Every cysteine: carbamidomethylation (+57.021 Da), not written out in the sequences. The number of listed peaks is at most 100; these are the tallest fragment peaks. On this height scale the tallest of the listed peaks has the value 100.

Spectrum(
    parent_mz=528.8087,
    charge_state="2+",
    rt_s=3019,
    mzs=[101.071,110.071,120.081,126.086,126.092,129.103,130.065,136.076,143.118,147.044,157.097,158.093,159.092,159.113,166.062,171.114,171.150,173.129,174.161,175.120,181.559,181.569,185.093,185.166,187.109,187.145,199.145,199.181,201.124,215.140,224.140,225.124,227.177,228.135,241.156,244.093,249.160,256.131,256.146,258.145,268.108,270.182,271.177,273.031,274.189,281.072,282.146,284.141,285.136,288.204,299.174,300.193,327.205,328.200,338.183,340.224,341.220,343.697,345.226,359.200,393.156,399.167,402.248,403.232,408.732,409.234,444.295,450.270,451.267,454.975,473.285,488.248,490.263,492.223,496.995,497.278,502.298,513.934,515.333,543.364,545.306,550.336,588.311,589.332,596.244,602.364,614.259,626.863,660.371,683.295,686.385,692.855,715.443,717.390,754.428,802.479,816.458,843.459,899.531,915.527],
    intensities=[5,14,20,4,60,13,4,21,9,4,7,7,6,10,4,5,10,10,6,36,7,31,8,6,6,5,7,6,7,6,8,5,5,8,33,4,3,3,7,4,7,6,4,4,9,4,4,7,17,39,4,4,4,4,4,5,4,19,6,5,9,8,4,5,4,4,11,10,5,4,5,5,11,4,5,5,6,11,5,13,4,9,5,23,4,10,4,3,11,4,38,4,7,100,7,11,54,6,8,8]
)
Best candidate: [Acetyl]-VVVGK[Acetyl]SEVR 99%
Mods: acetylation on the N-terminus and acetylation on K5 | Molecular formula: C46H81N13O15 | Precursor mass error: +5.0 ppm | Intensity explained: 35% | Protein match: Endopolyphosphatase (PPN1, Q04119) | Residues: 2-10 | Residues whose order the peaks leave open: none
Fragment matches:
ion	m/z
imm K(ac)-NH3	126.09
imm K(ac)	143.12
y1-NH3	158.09
y1	175.12
b2	241.16
y2	274.19
internal VGK[Acetyl]	327.21
b3	340.22
y6++	359.20
y3	403.23
y7++	408.73
y7++ iso1	409.23
y4	490.26
y5	660.37
y6	717.39
y7	816.46
y8	915.53
Looks chimeric with: FHPWDQSPSVDLR, charge 3, m/z 528.59; its peaks: b2 285.14, y2 288.20, y4 502.30, y5 589.33, b5 683.30, y6 686.39

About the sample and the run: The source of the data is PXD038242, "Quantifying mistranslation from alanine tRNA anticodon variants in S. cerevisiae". The sample material stems from Saccharomyces cerevisiae. Sample conditions: material: cells; medium: medium lacking leucine and uracil. Proteolysis was carried out with trypsin. Mass spectrometer Orbitrap Eclipse, fragmentation HCD.